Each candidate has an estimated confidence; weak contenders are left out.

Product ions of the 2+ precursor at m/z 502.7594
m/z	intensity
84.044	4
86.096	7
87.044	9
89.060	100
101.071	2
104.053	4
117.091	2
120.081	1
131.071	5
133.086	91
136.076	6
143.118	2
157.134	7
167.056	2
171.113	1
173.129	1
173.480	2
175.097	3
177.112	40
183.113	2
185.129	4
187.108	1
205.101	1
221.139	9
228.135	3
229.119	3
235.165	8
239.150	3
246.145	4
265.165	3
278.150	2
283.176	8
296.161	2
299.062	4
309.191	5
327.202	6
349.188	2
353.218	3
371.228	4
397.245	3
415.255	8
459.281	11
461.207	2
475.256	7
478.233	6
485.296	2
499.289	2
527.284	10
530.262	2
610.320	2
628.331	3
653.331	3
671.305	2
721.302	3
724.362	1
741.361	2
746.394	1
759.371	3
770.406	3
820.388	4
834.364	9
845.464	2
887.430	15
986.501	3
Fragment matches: 246.145 [y2 +QV], 478.233 [y4 +TM], 820.388 [y8], 185.129 [b2 +AL], 527.284 [b6], 628.331 [b7 +T], 759.371 [b8 +M], 887.430 [b9 +Q], 228.135 [y2-18], 229.119 [y2-17], 461.207 [y4-17], 610.320 [b7-18], 741.361 [b8-18], 157.134 [a2], 499.289 [a6], 84.044 [immonium Q-17], 86.096 [immonium L/I], 101.071 [immonium Q], 104.053 [immonium M]
Sequences that fit: {"ALADGVTMQV": "99%"}
Modifications: none
Mass error: +3.4 ppm
Intensity explained: 19%
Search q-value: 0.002
Taxon: Homo sapiens
Neutral mass: 1003.504 Da

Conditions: The sample material stems from Homo sapiens. Experimental condition: run type: fraction series; strain: SK-N-MC expressing HLA-A*02:01; material: cells; health: Ewing sarcoma; treatment: untreated; extract: HLA class I peptides (bb7.2 immunoprecipitation); fraction: 9. Data were acquired on peptides that had not been treated with a protease. The data come from Orbitrap Fusion.